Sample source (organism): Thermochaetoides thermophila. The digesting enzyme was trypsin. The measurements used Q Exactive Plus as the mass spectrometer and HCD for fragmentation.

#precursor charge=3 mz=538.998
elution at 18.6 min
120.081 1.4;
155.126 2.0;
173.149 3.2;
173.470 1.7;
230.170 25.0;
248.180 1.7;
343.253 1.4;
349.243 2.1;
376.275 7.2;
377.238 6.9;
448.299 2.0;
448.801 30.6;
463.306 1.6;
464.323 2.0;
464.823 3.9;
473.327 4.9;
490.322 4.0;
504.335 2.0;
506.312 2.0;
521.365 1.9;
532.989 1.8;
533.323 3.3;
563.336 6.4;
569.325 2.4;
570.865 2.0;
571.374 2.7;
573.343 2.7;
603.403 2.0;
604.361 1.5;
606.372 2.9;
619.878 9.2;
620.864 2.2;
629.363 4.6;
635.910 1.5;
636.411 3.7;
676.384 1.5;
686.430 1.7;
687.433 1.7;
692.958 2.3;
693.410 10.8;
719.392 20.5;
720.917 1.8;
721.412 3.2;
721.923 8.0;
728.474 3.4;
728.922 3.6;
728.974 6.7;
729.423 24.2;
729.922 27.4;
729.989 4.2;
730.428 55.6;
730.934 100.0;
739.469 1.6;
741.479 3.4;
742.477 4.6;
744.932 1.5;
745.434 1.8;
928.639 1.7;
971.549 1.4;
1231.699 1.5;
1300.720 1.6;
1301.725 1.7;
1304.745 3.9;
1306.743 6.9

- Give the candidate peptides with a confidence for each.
  - (+229.16)-FINDYK(+229.16)K(+229.16) (99%)

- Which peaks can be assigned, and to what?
  immonium F = 120.081 | whole tag = 230.170 | a1+ = 349.243 | y1+ = 376.275 | b1+ = 377.238 | y3++ = 448.801 | b2+ = 490.322 | y4++ = 506.312 | precursor-H2O+++ = 532.989 | precursor-NH3+++ = 533.323 | y5++ = 563.336 | b3+ = 604.361 | y6++ = 619.878 | b4+ = 719.392

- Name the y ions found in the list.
  y1, y3, y4, y5 and y6.

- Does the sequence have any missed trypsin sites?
  Number missed: 1, directly after K6.